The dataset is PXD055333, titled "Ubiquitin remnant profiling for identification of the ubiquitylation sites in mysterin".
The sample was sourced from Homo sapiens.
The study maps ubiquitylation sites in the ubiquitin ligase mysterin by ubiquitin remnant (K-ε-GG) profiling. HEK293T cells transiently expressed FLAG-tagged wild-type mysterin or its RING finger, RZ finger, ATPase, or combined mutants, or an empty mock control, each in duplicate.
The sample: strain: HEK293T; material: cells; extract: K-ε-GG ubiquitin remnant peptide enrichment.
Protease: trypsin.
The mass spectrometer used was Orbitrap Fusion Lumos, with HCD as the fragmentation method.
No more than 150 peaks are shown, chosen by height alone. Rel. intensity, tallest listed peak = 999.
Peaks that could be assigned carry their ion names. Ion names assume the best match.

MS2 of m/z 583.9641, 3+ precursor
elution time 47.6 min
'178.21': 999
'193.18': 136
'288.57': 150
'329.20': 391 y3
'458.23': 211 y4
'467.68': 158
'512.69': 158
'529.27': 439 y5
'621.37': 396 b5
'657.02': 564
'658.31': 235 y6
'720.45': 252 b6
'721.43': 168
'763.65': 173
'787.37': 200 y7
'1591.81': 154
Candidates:
  K[+114.0429]APPLVENEEAEPGR 0.99
PTMs: a diglycine remnant of ubiquitin on K1; Molecular formula: C74H120N22O27; Precursor error: +0.7 ppm; Explained intensity: 44%; Cleavages seen: 7 of 14; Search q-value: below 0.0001; Source protein: PDZ domain-containing protein GIPC1 (GIPC1, O14908); Taxon: Homo sapiens